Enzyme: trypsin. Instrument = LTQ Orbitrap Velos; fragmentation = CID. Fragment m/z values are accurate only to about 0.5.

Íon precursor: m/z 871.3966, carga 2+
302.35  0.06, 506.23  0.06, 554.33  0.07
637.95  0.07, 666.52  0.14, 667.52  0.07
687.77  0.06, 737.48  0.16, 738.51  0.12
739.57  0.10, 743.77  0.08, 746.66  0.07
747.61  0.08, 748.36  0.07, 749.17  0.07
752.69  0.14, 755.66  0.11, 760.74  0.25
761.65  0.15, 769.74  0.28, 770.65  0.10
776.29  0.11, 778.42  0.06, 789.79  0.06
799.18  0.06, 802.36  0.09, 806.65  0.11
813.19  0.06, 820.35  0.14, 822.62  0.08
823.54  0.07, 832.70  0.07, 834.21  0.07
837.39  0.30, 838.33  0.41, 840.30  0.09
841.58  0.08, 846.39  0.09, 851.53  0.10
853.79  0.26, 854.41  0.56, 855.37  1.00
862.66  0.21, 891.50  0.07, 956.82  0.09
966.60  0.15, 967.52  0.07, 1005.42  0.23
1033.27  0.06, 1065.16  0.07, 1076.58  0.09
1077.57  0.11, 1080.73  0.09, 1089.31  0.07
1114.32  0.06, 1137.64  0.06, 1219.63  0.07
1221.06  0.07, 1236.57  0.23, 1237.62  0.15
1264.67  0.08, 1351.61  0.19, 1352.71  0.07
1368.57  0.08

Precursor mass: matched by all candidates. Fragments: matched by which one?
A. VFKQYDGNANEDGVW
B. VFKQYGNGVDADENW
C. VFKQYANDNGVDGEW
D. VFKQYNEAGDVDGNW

Pick C, VFKQYANDNGVDGEW.

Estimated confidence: 99%
Annotated peaks: 506.23 [y4], 666.52 [b5], 667.52 [b5+i], 737.48 [b6], 748.36 [y13(2+)], 776.29 [y7], 851.53 [b7], 862.66 [prec-18(2+)], 891.50 [y8], 966.60 [b8], 967.52 [b8+i], 1005.42 [y9], 1076.58 [y10], 1080.73 [b9], 1137.64 [b10], 1219.63 [b11-17], 1236.57 [b11], 1237.62 [b11+i], 1351.61 [b12], 1352.71 [b12+i]